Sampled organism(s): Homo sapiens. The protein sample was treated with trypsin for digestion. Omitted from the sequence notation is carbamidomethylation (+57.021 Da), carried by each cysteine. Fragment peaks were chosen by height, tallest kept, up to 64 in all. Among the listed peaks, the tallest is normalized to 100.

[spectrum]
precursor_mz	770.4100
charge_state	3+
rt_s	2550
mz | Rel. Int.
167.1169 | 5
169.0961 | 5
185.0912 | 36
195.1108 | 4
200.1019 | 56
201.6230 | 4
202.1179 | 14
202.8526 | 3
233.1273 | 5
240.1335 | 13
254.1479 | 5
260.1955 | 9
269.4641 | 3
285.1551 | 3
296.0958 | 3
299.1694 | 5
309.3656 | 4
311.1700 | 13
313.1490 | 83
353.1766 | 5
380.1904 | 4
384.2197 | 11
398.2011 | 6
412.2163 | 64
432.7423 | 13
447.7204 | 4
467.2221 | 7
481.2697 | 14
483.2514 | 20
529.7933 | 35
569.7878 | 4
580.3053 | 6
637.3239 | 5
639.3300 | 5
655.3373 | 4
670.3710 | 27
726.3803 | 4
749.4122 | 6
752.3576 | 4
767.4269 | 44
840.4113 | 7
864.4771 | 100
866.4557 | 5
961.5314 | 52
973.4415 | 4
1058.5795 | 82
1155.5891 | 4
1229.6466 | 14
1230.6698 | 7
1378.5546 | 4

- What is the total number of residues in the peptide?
  Its length is 24 residues.

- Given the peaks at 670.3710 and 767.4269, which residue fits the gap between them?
  The spacing of 97.0559 matches proline (P), whose residue mass is 97.0528.

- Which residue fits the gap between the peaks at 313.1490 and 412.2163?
  The gap comes to 99.0673. The residue that fits is valine (V), residue mass 99.0684.

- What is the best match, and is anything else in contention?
  (ac)-AAQVAPAAASSLGNPPPPPPSELK (prob. 99%)

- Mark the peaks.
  {"167.1169": "internal PP-CO", "169.0961": "internal AP", "185.0912": "b2", "195.1108": "internal PP", "200.1019": "internal AQ", "240.1335": "internal APA", "260.1955": "y2", "285.1551": "a3", "299.1694": "internal AQV", "311.1700": "internal APAA", "313.1490": "b3", "384.2197": "y7++", "398.2011": "internal PAAAS", "412.2163": "b4", "432.7423": "y8++", "481.2697": "y9++", "483.2514": "b5", "529.7933": "y10++", "580.3053": "b6", "670.3710": "y6", "749.4122": "y7-H2O", "767.4269": "y7", "864.4771": "y8", "961.5314": "y9", "1058.5795": "y10", "1155.5891": "y11-NH3", "1229.6466": "y12"}

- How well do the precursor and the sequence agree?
  The m/z should be 770.4094 in theory, so the error is +0.8 ppm.

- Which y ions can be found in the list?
  y2, y6, y7, y8, y9, y10 and y12.

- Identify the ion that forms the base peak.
  The ion at m/z 864.4771 is y8, corresponding to the last 8 residues (PPPPSELK), charge 1+.